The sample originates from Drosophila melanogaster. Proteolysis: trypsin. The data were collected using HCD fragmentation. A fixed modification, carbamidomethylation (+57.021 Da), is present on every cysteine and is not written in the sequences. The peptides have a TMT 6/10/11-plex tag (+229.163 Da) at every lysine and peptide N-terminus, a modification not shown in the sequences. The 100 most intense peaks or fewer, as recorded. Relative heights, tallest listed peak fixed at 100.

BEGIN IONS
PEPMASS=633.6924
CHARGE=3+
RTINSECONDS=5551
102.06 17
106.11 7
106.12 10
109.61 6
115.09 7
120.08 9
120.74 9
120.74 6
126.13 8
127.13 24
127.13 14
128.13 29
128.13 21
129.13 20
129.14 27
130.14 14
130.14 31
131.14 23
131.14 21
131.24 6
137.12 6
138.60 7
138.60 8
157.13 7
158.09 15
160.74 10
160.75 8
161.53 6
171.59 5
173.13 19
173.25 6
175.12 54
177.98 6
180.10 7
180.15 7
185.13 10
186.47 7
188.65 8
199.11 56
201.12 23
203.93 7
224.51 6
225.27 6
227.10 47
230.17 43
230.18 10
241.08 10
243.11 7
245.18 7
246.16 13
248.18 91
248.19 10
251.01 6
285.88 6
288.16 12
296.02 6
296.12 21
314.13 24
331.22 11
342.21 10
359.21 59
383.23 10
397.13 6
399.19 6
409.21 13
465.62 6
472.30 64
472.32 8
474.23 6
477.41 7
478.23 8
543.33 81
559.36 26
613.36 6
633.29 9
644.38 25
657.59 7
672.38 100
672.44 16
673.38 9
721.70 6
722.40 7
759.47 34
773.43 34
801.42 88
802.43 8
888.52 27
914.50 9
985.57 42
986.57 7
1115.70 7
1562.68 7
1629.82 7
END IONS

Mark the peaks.
- 672.38: b_4
- 801.42: b_5
- 543.33: b_3
- 472.30: b_2
- 359.21: b_1
- 199.11: int. PE-CO
- 175.12: y_1
- 227.10: int. PE
- 230.17: whole tag
- 985.57: y_9
- 759.47: y_7
- 773.43: a_5
- 130.14: tag reporter
- 128.13: tag reporter
- 888.52: y_8
- 129.14: tag reporter
- 559.36: y_5
- 644.38: a_4
- 314.13: int. PES
- 127.13: tag reporter
- 201.12: int. SL
- 131.14: tag reporter
- 128.13: tag reporter
- 296.12: int. PES-H2O
- 131.14: tag reporter
- 129.13: tag reporter
- 173.13: int. SL-CO
- 102.06: immonium E
- 672.44: y_6
- 158.09: y_1-NH3
- 127.13: tag reporter
- 130.14: tag reporter
- 246.16: y_2
- 288.16: int. SLS
- 331.22: a_1
- 342.21: y_3-NH3
- 185.13: int. LA
- 914.50: b_6
- 673.38: b_4 iso1
- 126.13: tag reporter
- 472.32: y_4
- 802.43: b_5 iso1
- 986.57: y_9 iso1
- 157.13: int. LA-CO

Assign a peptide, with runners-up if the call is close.
ELAEELPESLSLLAR, very strong, 99%

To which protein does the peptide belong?
COP9 signalosome complex subunit 3 (CSN3, Q8SYG2), residues 23 to 37; it is shared, with other genes numbering 1.

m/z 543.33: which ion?
At m/z 543.33: b_3, corresponding to the first 3 residues (ELA), charge 1+.